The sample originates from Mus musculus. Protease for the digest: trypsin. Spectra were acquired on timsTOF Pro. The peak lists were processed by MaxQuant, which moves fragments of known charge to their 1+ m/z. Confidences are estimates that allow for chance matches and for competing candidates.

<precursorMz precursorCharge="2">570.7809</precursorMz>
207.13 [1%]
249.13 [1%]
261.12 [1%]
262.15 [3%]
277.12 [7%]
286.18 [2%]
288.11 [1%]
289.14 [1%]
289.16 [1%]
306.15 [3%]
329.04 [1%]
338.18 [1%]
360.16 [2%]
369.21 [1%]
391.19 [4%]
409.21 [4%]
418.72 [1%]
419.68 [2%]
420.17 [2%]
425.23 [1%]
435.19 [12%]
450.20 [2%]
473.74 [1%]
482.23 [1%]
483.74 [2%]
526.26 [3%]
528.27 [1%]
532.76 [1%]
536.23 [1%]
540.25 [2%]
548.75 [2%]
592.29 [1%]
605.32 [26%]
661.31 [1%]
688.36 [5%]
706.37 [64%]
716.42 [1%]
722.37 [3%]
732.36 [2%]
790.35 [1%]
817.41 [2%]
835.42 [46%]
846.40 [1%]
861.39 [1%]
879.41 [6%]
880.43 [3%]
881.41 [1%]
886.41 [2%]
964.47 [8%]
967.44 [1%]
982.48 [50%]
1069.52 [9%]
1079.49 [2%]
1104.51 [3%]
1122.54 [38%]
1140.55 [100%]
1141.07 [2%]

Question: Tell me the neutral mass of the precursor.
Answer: Neutral mass: 1139.547 Da; formula: (m/z − 1.00728) × 2.

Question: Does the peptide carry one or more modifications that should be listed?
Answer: Yes, the following: hydroxyisobutyrylation on K6.

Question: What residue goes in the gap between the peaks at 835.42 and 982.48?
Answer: Delta = 147.06; match: phenylalanine (F) (residue mass 147.07).

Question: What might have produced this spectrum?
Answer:
  ASFETK[hydroxyisobutyryl]ESR - 90%

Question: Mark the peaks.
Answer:
1140.55 → prec
706.37 → y5
982.48 → y7
835.42 → y6
605.32 → y4
435.19 → b4
1069.52 → y8
964.47 → y7-H2O
277.12 → FE internal
879.41 → b7
688.36 → y5-H2O
391.19 → y3
262.15 → y2
526.26 → y8-H2O++
306.15 → b3
817.41 → y6-H2O
732.36 → b6-H2O
536.23 → b5
592.29 → FETK[hydroxyisobutyryl] internal

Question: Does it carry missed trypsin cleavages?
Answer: None.

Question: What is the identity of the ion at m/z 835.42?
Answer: The signal at m/z 835.42 corresponds to y6, namely the last 6 residues (ETKESR), charge 1+.

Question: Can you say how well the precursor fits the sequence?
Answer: The calculated m/z is 570.7802, so the error is +1.2 ppm.